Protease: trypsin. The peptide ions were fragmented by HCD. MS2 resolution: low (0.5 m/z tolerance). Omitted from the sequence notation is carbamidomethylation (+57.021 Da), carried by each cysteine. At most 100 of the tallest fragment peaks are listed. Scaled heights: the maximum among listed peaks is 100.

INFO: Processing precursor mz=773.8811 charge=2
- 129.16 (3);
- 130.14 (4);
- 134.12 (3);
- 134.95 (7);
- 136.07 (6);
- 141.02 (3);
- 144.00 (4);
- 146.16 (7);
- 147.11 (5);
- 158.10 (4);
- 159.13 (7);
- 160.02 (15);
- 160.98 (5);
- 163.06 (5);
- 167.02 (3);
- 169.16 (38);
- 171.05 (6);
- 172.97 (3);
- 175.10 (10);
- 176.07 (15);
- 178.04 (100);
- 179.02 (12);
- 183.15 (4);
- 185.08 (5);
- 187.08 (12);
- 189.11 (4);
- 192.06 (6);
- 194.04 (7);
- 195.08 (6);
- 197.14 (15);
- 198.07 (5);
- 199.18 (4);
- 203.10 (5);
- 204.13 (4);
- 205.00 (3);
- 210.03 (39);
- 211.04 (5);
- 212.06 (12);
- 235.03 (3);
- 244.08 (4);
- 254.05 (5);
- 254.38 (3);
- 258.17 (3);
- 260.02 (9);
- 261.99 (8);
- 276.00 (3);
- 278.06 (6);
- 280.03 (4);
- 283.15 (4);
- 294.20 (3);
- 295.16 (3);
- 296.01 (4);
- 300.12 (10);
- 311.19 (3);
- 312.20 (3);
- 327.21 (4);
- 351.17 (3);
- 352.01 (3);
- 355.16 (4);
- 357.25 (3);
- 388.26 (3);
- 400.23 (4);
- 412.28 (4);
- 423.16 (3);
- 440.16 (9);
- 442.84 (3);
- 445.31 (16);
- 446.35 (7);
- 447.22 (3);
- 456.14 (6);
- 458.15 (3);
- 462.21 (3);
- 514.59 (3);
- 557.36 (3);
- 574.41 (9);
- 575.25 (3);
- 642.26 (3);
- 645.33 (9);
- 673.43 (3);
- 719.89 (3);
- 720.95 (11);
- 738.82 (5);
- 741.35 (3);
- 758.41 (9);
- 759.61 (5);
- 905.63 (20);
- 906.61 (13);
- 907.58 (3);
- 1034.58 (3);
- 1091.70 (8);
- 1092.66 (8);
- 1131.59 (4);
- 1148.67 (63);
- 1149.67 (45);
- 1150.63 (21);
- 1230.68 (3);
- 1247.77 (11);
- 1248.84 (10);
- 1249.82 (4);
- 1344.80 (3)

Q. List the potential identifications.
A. SDPVGGEFLAEGGGVR
Probability correct: 0.99
Next best: none found

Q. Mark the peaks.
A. 1148.67 [y12]; 1149.67 [y12 M+1]; 905.63 [y9]; 445.31 [y5]; 906.61 [y9 M+1]; 1247.77 [y13]; 175.10 [y1 or a2]; 300.12 [b3]; 1248.84 [y13 M+1]; 758.41 [y8]; 574.41 [y6]; 645.33 [y7]; 1091.70 [y11]; 456.14 [b5]; 185.08 [b2-H2O]; 203.10 [b2]; 1034.58 [y10]; 642.26 [b7]; 557.36 [y6-NH3]; 388.26 [y4]; 1230.68 [y13-NH3]; 575.25 [y6 M+1]

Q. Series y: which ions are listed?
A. y4, y5, y6, y7, y8, y9, y10, y11, y12 and y13.

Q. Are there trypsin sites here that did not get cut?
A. No missed sites.

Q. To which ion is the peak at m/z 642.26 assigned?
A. At m/z 642.26 the ion is b7, which denotes the first 7 residues (SDPVGGE), charge 1+.